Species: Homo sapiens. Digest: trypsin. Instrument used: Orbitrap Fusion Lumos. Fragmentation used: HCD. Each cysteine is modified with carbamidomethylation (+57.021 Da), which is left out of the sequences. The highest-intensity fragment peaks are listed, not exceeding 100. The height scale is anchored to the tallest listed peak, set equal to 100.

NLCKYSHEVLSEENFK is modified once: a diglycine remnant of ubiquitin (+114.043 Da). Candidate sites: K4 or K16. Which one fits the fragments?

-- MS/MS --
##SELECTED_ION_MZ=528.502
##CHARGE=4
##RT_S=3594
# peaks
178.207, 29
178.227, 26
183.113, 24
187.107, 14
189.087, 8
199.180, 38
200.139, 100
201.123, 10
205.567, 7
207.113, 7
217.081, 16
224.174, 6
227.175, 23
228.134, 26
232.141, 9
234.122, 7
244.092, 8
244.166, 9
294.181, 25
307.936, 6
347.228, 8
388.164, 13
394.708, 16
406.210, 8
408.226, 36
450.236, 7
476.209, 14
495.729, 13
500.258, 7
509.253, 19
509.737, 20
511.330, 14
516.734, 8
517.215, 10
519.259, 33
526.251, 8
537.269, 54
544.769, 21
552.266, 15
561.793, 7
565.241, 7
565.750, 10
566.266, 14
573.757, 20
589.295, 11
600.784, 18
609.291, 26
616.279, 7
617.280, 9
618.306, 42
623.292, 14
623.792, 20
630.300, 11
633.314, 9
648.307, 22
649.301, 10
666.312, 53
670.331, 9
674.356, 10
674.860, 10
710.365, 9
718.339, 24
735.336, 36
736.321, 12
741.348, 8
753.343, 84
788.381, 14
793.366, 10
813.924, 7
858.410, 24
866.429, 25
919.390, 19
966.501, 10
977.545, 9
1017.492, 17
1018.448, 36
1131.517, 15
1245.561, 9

Fits K4, not K16: y4 at 537.269, y6 at 753.343 and y7 at 866.429. The modification sits at K4, so the peptide is NLCK[GG]YSHEVLSEENFK.

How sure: 0.99
Ions assigned:
  294.181 y2
  408.226 y3
  537.269 y4
  666.312 y5
  753.343 y6
  866.429 y7
  741.348 y12^2
  228.134 b2
  388.164 b3
  630.300 b4
  793.366 b5
  573.757 b8^2
  1245.561 b9
  623.292 b9^2
  519.259 y4-H2O
  648.307 y5-H2O
  735.336 y6-H2O
  736.321 y6-NH3
  565.241 b8-NH3^2
  200.139 a2
  183.113 int LS-H2O
  189.087 int SE-CO
  201.123 int LS
  217.081 int SE
  244.092 int EN
  406.210 int K[GG]Y
  623.792 b9^2 13C